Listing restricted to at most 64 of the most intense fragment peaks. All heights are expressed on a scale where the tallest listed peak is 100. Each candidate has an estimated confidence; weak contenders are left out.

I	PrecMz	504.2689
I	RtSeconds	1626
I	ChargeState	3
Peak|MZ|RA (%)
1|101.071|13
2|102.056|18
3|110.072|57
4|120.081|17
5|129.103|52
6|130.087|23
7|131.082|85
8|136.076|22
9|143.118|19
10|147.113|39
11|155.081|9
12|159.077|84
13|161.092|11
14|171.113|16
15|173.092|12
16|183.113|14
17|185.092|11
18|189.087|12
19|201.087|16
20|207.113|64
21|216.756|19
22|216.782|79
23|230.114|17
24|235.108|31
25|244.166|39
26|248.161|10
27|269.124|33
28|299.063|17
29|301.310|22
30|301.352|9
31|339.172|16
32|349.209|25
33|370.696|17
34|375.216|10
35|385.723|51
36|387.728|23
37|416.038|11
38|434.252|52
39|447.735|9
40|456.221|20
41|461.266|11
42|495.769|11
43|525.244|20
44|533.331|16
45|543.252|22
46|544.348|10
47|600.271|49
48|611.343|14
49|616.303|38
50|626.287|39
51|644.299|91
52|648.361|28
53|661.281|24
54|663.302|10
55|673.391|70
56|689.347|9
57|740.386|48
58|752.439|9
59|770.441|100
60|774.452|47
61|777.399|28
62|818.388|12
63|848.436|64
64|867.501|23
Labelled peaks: 147.11 [y1 +K], 673.39 [y6], 770.44 [y7 +P], 385.72 [y7 2+], 867.50 [y8 +P], 434.25 [y8 2+], 456.22 [b4], 543.25 [b5 +S], 644.30 [b6 +T], 129.10 [y1-H2O], 130.09 [y1-NH3], 752.44 [y7-H2O], 525.24 [b5-H2O], 626.29 [b6-H2O], 616.30 [a6], 101.07 [imm(Q)]
Peptide: RPSN[Deamidated]STPPPTQLSK
ID confidence: 0.85
Runners-up: none in contention
Modified residues: deamidation on N4; Theoretical neutral mass: 1509.7787 Da; Mass error: +4.1 ppm; Bonds covered: 6 of 13; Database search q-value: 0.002; Organism: Mus musculus; Residues whose order the peaks leave open: R1-N4, P9-S13

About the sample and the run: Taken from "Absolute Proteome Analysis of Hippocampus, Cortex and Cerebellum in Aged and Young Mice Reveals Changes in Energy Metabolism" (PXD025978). The sample was obtained from Mus musculus. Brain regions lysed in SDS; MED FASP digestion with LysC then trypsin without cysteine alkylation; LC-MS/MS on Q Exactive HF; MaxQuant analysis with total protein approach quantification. Conditions of this sample: strain: C57BL/10J; extract: SDS lysate, MED FASP LysC and trypsin digest. Proteolysis was carried out with trypsin. The spectra come from Q Exactive HF, and fragmentation was by HCD.